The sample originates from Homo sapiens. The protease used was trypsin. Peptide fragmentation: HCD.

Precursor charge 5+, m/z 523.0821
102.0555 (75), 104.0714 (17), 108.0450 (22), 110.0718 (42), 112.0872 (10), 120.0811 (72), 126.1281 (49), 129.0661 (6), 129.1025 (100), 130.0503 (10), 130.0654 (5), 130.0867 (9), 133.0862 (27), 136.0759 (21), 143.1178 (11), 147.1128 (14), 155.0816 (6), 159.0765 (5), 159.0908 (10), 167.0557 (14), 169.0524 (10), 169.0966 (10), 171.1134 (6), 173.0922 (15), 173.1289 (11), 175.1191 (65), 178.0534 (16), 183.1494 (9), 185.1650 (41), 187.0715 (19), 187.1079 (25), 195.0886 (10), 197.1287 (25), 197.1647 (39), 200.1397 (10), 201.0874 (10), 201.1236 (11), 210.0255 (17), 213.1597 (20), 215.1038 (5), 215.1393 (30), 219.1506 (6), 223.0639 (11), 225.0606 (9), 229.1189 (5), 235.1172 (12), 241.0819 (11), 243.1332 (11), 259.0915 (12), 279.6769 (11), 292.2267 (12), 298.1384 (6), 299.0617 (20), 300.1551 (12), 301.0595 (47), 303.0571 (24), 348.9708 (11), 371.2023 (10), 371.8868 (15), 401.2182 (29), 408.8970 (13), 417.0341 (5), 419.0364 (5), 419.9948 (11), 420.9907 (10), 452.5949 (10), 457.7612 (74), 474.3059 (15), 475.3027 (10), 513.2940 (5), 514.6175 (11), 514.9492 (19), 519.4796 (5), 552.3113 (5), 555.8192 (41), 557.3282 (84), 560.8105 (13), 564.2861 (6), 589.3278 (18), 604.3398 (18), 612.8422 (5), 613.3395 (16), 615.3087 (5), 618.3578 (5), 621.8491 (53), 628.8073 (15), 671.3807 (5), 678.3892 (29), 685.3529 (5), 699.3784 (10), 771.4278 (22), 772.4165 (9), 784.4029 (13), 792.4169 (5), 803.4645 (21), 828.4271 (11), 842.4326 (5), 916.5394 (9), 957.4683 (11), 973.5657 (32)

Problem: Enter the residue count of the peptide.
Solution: It has 22 residues.

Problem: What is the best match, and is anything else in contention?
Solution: DVRKAEEELGELEAKLNENLRR, 99%

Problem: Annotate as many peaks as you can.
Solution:
m/z 557.3282: y_9++
m/z 102.0555: imm(E)
m/z 457.7612: y_7++
m/z 175.1191: y_1+
m/z 621.8491: y_10++
m/z 678.3892: y_11++
m/z 401.2182: y_6++
m/z 187.1079: a_2+
m/z 771.4278: y_13++
m/z 514.9492: y_13+++ 13C
m/z 613.3395: y_10-NH3++
m/z 371.8868: y_9+++
m/z 628.8073: b_11++
m/z 784.4029: y_6-NH3+
m/z 300.1551: internal ELG
m/z 957.4683: b_8+
m/z 279.6769: y_4++
m/z 828.4271: b_7+
m/z 514.6175: y_13+++
m/z 371.2023: b_3+
m/z 452.5949: y_11+++
m/z 112.0872: imm(R-NH3)
m/z 699.3784: b_6+
m/z 564.2861: b_10++
m/z 552.3113: y_14+++
m/z 513.2940: y_8-NH3++
m/z 612.8422: y_10-H2O++
m/z 215.1038: b_2+
m/z 671.3807: a_6+
m/z 685.3529: b_12++
m/z 519.4796: parent-H2O^5

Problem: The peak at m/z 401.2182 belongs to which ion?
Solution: m/z 401.2182 is identified as y_6++, representing the last 6 residues (NENLRR), charge 2+.